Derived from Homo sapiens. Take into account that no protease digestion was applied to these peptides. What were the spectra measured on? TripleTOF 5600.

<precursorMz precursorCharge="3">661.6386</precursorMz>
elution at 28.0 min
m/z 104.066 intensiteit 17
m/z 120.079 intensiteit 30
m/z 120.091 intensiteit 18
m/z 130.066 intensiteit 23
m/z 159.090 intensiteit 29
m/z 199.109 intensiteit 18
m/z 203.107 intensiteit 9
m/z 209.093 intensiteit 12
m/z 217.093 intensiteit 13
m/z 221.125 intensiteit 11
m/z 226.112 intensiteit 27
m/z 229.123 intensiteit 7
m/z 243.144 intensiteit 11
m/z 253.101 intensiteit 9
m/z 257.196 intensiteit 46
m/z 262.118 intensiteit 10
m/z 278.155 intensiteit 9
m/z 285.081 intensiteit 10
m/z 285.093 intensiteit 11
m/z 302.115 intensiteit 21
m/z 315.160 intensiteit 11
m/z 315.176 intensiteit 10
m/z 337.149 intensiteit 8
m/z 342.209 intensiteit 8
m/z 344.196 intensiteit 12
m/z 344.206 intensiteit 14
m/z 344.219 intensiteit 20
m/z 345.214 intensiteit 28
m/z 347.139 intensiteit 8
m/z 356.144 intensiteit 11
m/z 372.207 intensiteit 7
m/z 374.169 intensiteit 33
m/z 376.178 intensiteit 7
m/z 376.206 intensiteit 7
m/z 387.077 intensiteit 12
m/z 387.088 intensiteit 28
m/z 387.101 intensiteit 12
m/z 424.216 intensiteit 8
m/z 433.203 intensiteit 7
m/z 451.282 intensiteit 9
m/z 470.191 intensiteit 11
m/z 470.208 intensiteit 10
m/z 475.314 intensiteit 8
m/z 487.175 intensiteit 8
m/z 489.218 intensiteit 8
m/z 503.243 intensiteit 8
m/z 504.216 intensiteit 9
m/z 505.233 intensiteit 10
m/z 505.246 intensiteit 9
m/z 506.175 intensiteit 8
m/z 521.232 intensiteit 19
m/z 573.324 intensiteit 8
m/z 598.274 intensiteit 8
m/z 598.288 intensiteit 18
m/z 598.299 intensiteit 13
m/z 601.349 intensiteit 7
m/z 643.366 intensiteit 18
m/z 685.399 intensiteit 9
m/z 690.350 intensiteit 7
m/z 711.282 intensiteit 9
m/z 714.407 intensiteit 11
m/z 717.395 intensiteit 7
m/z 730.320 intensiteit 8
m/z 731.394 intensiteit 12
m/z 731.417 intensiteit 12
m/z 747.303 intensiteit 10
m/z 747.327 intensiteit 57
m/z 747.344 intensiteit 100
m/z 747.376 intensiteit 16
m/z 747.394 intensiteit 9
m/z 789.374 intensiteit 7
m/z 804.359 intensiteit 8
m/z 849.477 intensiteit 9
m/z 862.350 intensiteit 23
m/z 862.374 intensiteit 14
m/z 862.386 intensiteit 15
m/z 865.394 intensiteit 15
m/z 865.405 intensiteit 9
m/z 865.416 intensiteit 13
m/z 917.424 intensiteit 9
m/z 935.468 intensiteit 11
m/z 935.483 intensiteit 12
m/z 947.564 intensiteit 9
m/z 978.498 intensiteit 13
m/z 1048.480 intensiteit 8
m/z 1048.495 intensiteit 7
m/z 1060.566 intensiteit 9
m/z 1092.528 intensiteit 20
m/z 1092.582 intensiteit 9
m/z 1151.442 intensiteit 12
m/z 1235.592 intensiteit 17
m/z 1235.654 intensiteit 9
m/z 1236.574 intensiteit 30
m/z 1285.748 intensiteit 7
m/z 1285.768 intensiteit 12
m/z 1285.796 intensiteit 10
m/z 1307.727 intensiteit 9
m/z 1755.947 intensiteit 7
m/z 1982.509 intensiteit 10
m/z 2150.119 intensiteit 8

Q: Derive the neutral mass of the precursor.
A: 1981.894 Da, the result of (m/z minus 1.00728) times 3.

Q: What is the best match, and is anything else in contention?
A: FNKDLLTCWDPEENKM
Certainty: 0.99

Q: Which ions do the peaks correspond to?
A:
m/z 120.079: immonium F
m/z 159.090: immonium W
m/z 262.118: b2
m/z 278.155: y2
m/z 356.144: internal-PEE
m/z 372.207: b3-H2O
m/z 374.169: y6^2
m/z 470.191: internal-PEEN
m/z 503.243: y4-H2O
m/z 504.216: y4-NH3
m/z 505.246: b4
m/z 506.175: internal-TCWD
m/z 521.232: y4
m/z 598.288: internal-PEENK
m/z 714.407: b6-NH3
m/z 730.320: y6-NH3
m/z 731.417: b6
m/z 747.327: y6
m/z 862.350: y7
m/z 917.424: b15^2
m/z 935.468: b8
m/z 1048.480: y8
m/z 1151.442: y9
m/z 1236.574: b10

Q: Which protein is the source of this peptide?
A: HLA class II histocompatibility antigen, DM beta chain (HLA-DMB, P28068), residues 46 to 61.

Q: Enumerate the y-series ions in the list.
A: y2, y4, y6, y7, y8 and y9.

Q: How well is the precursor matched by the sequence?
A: The error is +1.3 ppm relative to the theoretical m/z of 661.6377.

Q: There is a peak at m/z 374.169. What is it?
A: The ion y6^2 accounts for m/z 374.169: the last 6 residues (PEENKM), charge 2+.